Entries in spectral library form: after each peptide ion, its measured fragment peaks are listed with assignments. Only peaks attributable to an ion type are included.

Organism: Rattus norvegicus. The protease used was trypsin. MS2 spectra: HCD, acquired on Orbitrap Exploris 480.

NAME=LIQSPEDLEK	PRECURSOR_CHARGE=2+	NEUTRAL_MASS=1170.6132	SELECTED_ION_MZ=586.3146
MZ	relative abundance	Annotation
129.102	4	y1-H2O+
130.087	3	y1-NH3+
147.112	7	y1+
188.103	4	QS-CO internal
198.087	4	QS-H2O internal
199.180	100	a2+
216.098	8	QS internal
227.175	26	b2+
242.151	8	IQ internal
276.156	4	y2+
329.183	3	IQS internal
342.129	8	PED internal
355.234	7	b3+
365.684	20	y6++
389.239	7	y3+
429.163	3	SPED internal
455.215	6	PEDL internal
464.224	27	y8-H2O++
504.266	9	y4+
584.257	6	PEDLE internal
633.313	3	y5+
730.361	47	y6+
817.393	55	y7+
927.441	19	y8-H2O+
928.428	51	y8-NH3+
945.451	36	y8+
1058.538	5	y9+
Confidence: very high, 99%

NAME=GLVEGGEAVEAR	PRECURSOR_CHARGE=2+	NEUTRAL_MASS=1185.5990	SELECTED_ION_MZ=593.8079
MZ	relative abundance	Annotation
143.118	30	a2+
171.113	41	b2+
175.120	6	y1+
185.165	3	LV-CO internal
187.071	3	EG internal
201.123	13	VE-CO internal
213.160	3	LV internal
229.118	19	VE internal
246.156	13	y2+
270.181	22	b3+
286.141	3	VEG internal
357.179	3	y7-H2O++
375.199	10	y3+
399.225	3	b4+
474.266	10	y4+
508.756	3	y10++
545.304	19	y5+
584.806	3	precursor-H2O++
674.345	8	y6+
731.367	21	y7+
788.389	100	y8+
899.422	11	y9-H2O+
917.432	86	y9+
1016.500	18	y10+
Confidence: very high, 99%